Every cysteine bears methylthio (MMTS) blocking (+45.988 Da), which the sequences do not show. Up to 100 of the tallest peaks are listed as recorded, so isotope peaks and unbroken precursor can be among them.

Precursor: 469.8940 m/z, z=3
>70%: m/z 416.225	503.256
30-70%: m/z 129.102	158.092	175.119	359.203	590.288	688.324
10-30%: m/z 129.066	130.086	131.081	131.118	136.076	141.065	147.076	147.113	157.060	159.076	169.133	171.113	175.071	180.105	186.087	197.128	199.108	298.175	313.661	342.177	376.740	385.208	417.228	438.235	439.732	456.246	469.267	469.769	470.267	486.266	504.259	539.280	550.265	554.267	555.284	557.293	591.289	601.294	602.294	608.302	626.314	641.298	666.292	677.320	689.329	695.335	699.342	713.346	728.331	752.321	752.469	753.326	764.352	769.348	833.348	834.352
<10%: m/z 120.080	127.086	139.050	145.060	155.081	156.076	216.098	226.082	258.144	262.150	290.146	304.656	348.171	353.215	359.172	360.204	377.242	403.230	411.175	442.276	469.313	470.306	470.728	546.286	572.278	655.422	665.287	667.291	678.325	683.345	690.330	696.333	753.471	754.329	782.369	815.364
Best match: TPVSATSSSSSGPSR
Estimated confidence: 0.99
PTMs: none | Explained intensity: 53% | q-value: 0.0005 | Protein: LysM domain-containing protein (AXG93_4448s1050, A0A176VD03) | Residues: 832-846 | Protein's organism: Marchantia polymorpha | Order not shown by the fragments: T1-P2
Assignments: 175.119 = y1; 262.150 = y2; 359.203 = y3; 180.105 = y3(2+); 416.225 = y4; 503.256 = y5; 590.288 = y6; 677.320 = y7; 764.352 = y8; 199.108 = b2; 298.175 = b3; 385.208 = b4; 456.246 = b5; 557.293 = b6; 158.092 = y1-NH3; 342.177 = y3-NH3; 572.278 = y6-H2O; 834.352 = y9-NH3; 438.235 = b5-H2O; 539.280 = b6-H2O; 626.314 = b7-H2O; 713.346 = b8-H2O; 171.113 = a2; 127.086 = int. GP-CO; 131.081 = int. SA-CO; 141.065 = int. SA-H2O; 145.060 = int. SG; 147.076 = int. SS-CO; 155.081 = int. GP; 157.060 = int. SS-H2O; 159.076 = int. SA; 169.133 = int. PV-CO; 175.071 = int. SS; 197.128 = int. PV; 258.144 = int. VSA; 360.204 = y3 isotope; 417.228 = y4 isotope; 504.259 = y5 isotope; 591.289 = y6 isotope; 678.325 = y7 isotope
Probably mixed in: NASDM[Oxidation]LDR (2+, m/z 469.21): 186.087 = b2; 290.146 = y2; 403.230 = y3; 550.265 = y4; 665.287 = y5; 752.321 = y6

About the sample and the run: Sampled organism(s): Marchantia polymorpha. Proteins were proteolysed with trypsin. Note that the data were acquired on Orbitrap Exploris 480 with HCD fragmentation.